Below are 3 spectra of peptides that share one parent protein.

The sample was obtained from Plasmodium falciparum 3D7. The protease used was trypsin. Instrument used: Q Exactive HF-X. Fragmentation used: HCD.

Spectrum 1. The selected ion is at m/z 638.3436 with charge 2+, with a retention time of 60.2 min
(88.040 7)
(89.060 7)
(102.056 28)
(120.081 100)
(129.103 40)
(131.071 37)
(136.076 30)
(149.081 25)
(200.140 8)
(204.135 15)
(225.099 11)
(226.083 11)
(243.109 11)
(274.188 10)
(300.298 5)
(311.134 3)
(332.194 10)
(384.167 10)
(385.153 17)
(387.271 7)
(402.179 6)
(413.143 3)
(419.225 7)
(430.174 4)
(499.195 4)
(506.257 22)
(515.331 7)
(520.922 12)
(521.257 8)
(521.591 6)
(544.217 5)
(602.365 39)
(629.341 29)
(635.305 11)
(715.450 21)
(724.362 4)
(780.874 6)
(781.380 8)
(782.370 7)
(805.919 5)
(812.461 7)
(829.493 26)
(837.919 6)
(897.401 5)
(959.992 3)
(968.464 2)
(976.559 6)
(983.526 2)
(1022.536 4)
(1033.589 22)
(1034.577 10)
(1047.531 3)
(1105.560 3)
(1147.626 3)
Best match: QNGFNLSQIVR (99%)
Peak annotations: [(120.08, "imm(F)"), (602.37, "y5"), (629.34, "prec-H2O^2"), (829.49, "y7"), (1033.59, "y9"), (715.45, "y6"), (225.10, "b2-H2O"), (243.11, "b2"), (226.08, "b2-NH3"), (274.19, "y2"), (515.33, "y4"), (387.27, "y3"), (812.46, "y7-NH3"), (976.56, "y8"), (544.22, "b5-NH3"), (430.17, "b4-NH3"), (1147.63, "y10")]

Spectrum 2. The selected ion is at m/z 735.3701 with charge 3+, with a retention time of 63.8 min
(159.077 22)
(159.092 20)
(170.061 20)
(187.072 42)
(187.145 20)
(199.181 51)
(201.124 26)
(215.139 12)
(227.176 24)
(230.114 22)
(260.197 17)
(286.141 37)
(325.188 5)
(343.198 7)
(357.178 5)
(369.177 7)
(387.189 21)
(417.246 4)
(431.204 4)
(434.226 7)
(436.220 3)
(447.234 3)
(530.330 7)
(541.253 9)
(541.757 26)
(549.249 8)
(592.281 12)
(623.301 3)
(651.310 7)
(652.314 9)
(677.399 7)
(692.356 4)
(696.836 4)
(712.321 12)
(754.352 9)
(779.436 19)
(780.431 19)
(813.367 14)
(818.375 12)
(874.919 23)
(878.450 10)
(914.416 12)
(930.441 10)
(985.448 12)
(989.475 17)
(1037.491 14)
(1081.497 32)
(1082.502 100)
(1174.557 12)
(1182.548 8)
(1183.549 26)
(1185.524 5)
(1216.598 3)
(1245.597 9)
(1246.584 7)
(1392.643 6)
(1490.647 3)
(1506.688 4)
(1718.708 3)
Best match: LLTQLENFAHEQNYNELK (99%)
Peak annotations: [(199.18, "a2"), (227.18, "b2"), (874.92, "y14^2"), (989.48, "y16^2"), (260.20, "y2"), (1037.49, "y8"), (818.38, "y13^2"), (1174.56, "y9"), (930.44, "y15-NH3^2"), (1245.60, "y10"), (343.20, "int LTQ"), (1392.64, "y11"), (357.18, "int LEN"), (325.19, "int LTQ-H2O"), (1506.69, "y12"), (696.84, "y11^2"), (623.30, "y10^2")]

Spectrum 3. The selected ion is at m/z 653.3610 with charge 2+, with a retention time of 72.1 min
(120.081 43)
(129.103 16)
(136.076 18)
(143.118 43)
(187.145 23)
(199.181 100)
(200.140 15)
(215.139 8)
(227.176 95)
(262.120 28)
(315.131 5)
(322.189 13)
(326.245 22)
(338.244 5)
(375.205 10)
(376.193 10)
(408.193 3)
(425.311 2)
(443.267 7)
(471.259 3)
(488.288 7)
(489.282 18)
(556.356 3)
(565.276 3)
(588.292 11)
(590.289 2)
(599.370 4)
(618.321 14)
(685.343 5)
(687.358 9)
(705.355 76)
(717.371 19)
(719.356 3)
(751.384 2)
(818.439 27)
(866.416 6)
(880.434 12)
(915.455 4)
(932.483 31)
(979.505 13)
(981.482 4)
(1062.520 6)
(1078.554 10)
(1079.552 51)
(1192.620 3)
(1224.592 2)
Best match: LLFNISEISNR (99%)
Peak annotations: [(199.18, "a2"), (227.18, "b2"), (705.36, "y6"), (1079.55, "y9"), (120.08, "imm(F)"), (932.48, "y8"), (262.12, "int FN"), (818.44, "y7"), (489.28, "y4"), (618.32, "y5"), (376.19, "y3"), (375.21, "int LFN"), (488.29, "b4"), (1062.52, "y9-NH3"), (915.46, "y8-NH3"), (471.26, "b4-NH3")]

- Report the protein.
  N-acetyltransferase, GNAT family, putative (PF3D7_1437000, Q8IL96).

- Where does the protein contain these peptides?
  LLFNISEISNR (378-388), LLTQLENFAHEQNYNELK (464-481), QNGFNLSQIVR (497-507).

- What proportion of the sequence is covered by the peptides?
  7% coverage, from 40 of 544 residues.